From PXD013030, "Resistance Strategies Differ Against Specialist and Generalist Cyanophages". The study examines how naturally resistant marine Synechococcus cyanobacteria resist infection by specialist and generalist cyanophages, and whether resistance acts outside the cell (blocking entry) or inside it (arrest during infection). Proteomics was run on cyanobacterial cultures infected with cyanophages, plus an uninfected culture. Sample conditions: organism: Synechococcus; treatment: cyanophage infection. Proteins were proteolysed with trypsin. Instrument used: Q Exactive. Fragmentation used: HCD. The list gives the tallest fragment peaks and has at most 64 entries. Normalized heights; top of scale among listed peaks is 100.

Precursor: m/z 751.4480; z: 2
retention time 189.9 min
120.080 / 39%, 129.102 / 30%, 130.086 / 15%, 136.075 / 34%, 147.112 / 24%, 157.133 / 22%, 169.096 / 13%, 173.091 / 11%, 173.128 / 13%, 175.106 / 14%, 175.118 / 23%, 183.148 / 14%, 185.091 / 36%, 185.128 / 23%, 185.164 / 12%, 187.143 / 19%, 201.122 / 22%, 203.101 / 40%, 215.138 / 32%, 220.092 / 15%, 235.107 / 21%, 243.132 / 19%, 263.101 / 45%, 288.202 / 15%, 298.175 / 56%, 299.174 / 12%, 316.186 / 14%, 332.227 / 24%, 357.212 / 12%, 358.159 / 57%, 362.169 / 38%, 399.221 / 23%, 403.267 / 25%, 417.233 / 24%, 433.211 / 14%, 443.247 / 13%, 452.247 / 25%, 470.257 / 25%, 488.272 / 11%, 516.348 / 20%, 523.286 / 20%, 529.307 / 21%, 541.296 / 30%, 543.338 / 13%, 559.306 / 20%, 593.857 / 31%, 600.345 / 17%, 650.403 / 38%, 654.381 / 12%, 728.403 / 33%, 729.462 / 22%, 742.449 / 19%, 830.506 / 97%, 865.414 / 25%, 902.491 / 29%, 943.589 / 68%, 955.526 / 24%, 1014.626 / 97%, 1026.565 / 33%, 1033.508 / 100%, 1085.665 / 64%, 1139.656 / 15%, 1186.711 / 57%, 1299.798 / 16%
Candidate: TTLTAAITNVLAK(cam)K
Confidence: 90%
Not ruled out: none
PTMs: carbamidomethylation on K13 | Calculated monoisotopic mass: 1500.8875 Da | Intensity explained: 59% | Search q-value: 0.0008 | Observed mass: 1500.881 Da | Residues whose order the peaks leave open: N9-V10
Peak identities:
120.080 / 39% <?>, 129.102 / 30% <y1-H2O>, 130.086 / 15% <y1-NH3>, 136.075 / 34% <?>, 147.112 / 24% <y1>, 157.133 / 22% <internal AI-CO>, 169.096 / 13% <?>, 173.091 / 11% <internal TA>, 173.128 / 13% <?>, 175.106 / 14% <a2>, 175.118 / 23% <?>, 183.148 / 14% <?>, 185.091 / 36% <b2-H2O>, 185.128 / 23% <internal AI>, 185.164 / 12% <?>, 187.143 / 19% <internal TL-CO>, 201.122 / 22% <?>, 203.101 / 40% <b2>, 215.138 / 32% <internal TL>, 220.092 / 15% <?>, 235.107 / 21% <?>, 243.132 / 19% <?>, 263.101 / 45% <?>, 288.202 / 15% <?>, 298.175 / 56% <b3-H2O>, 299.174 / 12% <?>, 316.186 / 14% <b3>, 332.227 / 24% <y2>, 357.212 / 12% <internal LTAA>, 358.159 / 57% <?>, 362.169 / 38% <?>, 399.221 / 23% <b4-H2O>, 403.267 / 25% <y3>, 417.233 / 24% <b4>, 433.211 / 14% <?>, 443.247 / 13% <?>, 452.247 / 25% <?>, 470.257 / 25% <b5-H2O>, 488.272 / 11% <b5>, 516.348 / 20% <y4>, 523.286 / 20% <?>, 529.307 / 21% <?>, 541.296 / 30% <b6-H2O>, 543.338 / 13% <y10^2>, 559.306 / 20% <b6>, 593.857 / 31% <y11^2>, 600.345 / 17% <?>, 650.403 / 38% <y12^2>, 654.381 / 12% <b7-H2O>, 728.403 / 33% <?>, 729.462 / 22% <y6>, 742.449 / 19% <parent-H2O^2>, 830.506 / 97% <y7>, 865.414 / 25% <?>, 902.491 / 29% <?>, 943.589 / 68% <y8>, 955.526 / 24% <?>, 1014.626 / 97% <y9>, 1026.565 / 33% <?>, 1033.508 / 100% <?>, 1085.665 / 64% <y10>, 1139.656 / 15% <?>, 1186.711 / 57% <y11>, 1299.798 / 16% <y12>